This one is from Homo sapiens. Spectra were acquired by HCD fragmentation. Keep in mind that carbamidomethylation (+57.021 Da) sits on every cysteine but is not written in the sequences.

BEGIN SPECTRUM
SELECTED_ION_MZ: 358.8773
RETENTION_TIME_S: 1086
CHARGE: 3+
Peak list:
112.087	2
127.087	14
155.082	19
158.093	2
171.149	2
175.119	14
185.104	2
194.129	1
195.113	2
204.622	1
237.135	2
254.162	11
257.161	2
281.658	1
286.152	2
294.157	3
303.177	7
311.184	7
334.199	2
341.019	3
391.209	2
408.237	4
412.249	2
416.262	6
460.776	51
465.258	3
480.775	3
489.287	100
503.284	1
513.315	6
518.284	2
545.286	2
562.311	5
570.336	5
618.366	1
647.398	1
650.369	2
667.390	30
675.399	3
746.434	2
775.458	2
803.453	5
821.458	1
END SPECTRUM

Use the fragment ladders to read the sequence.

With m/z 358.8773 and charge 3+, the precursor has a neutral mass of 1073.610 Da.

y ions, from the C-terminus, starting at water plus a proton (19.018):
y1 175.119: +156.101 = R
y2 303.177: +128.058 = Q
y3 416.262: +113.085 = L/I
y4 513.315: +97.053 = P
y5 570.336: +57.021 = G
y6 667.390: +97.054 = P
From: last y ion; to: whole peptide (MH+); difference: 407.23 = a gap of unknown composition

Beginning at a proton (1.007), read the b ions from the N-terminus:
b2 155.082: +154.075 = a gap that may be G + P (this step gives no order)
b4 408.237: +253.155 = a gap that may be P + R (this step gives no order)
b6 562.311: +154.074 = a gap that may be G + P (this step gives no order)

Partial sequence: <gap 154.075><gap 253.155>PGPLQR. L = Leu or Ile.

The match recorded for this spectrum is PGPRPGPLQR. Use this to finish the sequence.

PG accounts for the 154.075 gap (calc. 154.074).
PR accounts for the 253.155 gap (calc. 253.154).
Peptide mass: 1073.609 Da (calculated).

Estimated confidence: confident, 99%
Identified fragments: 112.087 is immonium R-NH3 | 127.087 is a2 | 155.082 is b2 | 158.093 is y1-NH3 | 175.119 is y1 | 204.622 is b4^2 | 254.162 is int PR | 257.161 is y4^2 | 281.658 is b6^2 | 286.152 is y2-NH3 | 303.177 is y2 | 311.184 is int GPR | 334.199 is y6^2 | 391.209 is b4-NH3 | 408.237 is b4 | 412.249 is y7^2 | 416.262 is y3 | 460.776 is y8^2 | 480.775 is y9-NH3^2 | 489.287 is y9^2 | 513.315 is y4 | 545.286 is b6-NH3 | 562.311 is b6 | 570.336 is y5 | 650.369 is y6-NH3 | 667.390 is y6